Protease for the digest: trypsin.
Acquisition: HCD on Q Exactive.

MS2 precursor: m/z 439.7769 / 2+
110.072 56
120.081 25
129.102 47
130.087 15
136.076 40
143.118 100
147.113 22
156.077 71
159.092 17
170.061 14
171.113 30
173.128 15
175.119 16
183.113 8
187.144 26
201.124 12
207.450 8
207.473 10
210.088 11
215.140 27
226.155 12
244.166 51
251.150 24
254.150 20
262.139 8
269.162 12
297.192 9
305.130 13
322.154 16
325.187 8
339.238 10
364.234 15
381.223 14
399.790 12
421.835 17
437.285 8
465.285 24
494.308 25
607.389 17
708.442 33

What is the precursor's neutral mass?
Evaluating 2 × (m/z − 1.00728) gives 877.539 Da.

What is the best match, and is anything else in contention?
GLTLLHPK
Est. probability: 99%
Competing matches: none found

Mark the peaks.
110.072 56 immonium H
120.081 25 ?
129.102 47 y1-H2O+
130.087 15 y1-NH3+
136.076 40 ?
143.118 100 a2+
147.113 22 y1+
156.077 71 ?
159.092 17 ?
170.061 14 ?
171.113 30 b2+
173.128 15 ?
175.119 16 ?
183.113 8 ?
187.144 26 internal LT-CO
201.124 12 ?
207.450 8 ?
207.473 10 ?
210.088 11 ?
215.140 27 internal LT
226.155 12 y2-H2O+
244.166 51 y2+
251.150 24 internal LH
254.150 20 b3-H2O+
262.139 8 ?
269.162 12 ?
297.192 9 ?
305.130 13 ?
322.154 16 ?
325.187 8 ?
339.238 10 ?
364.234 15 internal LLH
381.223 14 y3+
399.790 12 ?
421.835 17 ?
437.285 8 ?
465.285 24 internal TLLH
494.308 25 y4+
607.389 17 y5+
708.442 33 y6+

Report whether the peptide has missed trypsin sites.
The peptide contains none.

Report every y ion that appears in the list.
y1, y2, y3, y4, y5 and y6.